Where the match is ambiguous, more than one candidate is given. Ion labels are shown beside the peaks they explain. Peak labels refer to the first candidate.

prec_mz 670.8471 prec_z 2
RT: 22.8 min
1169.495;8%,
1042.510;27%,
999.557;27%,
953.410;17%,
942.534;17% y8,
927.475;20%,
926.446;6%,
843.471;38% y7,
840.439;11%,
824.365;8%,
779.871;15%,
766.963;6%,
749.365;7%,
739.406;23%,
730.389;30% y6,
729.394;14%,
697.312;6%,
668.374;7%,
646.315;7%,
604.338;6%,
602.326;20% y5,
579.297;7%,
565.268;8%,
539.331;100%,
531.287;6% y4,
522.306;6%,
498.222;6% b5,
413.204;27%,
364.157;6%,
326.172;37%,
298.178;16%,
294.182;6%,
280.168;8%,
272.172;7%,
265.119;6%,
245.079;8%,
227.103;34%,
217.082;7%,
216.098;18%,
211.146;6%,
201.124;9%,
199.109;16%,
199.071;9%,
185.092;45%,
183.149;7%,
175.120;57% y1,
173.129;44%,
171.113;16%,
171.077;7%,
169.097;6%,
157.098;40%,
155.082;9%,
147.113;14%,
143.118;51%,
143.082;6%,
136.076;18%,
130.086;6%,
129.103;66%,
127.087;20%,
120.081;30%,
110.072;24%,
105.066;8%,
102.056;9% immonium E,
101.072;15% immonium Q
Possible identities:
#1 GDPEVLQAQVER | 0.90
Modified residues: none
Precursor mass error: +4.8 ppm
Matched intensity: 17%
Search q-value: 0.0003
From protein: Transient receptor potential cation channel subfamily M member 4 (Trpm4, Q7TN37)
Residues: 343-354
Neutral mass: 1339.680 Da
Likely also present: SPLDSTAEPPAVR [z=2] - b2 185.092, b3 298.178, b4 413.204, y5 539.331, y6 668.374

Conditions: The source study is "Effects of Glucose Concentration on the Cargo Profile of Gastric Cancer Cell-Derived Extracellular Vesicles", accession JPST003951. In terms of species, the sample is from Mus musculus. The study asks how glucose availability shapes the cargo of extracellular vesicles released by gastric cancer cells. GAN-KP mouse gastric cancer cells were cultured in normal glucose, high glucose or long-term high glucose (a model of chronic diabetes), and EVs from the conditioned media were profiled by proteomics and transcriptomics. The proteins had been digested by trypsin. The instrument in this experiment was Q Exactive.